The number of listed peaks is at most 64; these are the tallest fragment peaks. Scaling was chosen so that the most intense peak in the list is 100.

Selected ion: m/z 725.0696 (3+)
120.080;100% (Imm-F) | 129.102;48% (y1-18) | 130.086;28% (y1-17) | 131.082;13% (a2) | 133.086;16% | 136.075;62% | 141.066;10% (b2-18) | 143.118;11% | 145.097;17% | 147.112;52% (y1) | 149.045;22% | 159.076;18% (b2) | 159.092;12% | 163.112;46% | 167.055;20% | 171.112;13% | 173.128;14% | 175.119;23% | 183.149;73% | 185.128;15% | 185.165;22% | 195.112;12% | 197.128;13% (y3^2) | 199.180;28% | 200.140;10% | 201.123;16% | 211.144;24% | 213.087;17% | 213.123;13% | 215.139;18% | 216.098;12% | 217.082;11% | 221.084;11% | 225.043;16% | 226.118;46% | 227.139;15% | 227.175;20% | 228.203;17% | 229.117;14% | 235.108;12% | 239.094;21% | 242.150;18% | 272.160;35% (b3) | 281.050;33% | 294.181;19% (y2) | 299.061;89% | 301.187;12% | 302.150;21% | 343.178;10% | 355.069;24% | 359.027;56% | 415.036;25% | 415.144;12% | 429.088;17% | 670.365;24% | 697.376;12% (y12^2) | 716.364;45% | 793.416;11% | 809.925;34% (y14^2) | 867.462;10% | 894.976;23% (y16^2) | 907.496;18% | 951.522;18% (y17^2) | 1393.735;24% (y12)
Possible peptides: {"SAILGLPQPLLELNDSPVFK with a sodium ion in place of a proton (+21.982 Da); the site is not settled": "tentative"}

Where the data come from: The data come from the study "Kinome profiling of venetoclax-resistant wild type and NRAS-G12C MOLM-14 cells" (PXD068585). The sample was taken from Homo sapiens. Conditions of this sample: strain: MOLM-14; material: cells; genotype: NRAS G12C; extract: multiplexed kinase inhibitor bead enrichment. The protein sample was treated with trypsin for digestion. Spectra were recorded on Q Exactive HF using HCD fragmentation.